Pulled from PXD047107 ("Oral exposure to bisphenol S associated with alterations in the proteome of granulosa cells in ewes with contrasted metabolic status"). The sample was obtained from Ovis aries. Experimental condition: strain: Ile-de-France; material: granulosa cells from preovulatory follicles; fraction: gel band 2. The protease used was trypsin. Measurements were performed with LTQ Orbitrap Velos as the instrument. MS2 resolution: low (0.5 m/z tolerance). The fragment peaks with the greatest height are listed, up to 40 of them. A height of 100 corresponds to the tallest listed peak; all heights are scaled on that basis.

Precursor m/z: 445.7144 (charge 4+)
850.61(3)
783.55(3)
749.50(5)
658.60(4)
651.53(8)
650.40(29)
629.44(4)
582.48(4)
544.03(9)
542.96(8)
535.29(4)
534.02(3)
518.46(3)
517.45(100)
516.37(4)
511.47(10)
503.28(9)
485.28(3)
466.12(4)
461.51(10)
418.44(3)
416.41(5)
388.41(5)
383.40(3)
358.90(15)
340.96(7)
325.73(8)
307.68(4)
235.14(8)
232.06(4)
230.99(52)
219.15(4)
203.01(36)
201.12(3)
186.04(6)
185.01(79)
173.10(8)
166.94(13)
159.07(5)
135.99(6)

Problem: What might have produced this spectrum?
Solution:
* DDPHAC(cam)YATVFDKLK | very high

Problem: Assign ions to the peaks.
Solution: 517.45: y13^3; 230.99: b2; 203.01: a2; 650.40: y5; 511.47: y13-H2O^3; 461.51: y8^2; 503.28: y4; 542.96: y9^2; 651.53: y5 M+1; 325.73: y5^2; 135.99: Imm-Y; 388.41: y3; 749.50: y6; 658.60: y11^2; 516.37: b9^2; 850.61: y7

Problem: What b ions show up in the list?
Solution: b2 and b9.

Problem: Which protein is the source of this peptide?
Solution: Albumin (ALB, A0AC11AW34), residues 387 to 401.

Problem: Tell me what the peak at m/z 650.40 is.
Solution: m/z 650.40 is due to y5, that is, the last 5 residues (FDKLK), charge 1+.

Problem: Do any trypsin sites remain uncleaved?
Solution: Missed after K13; count 1.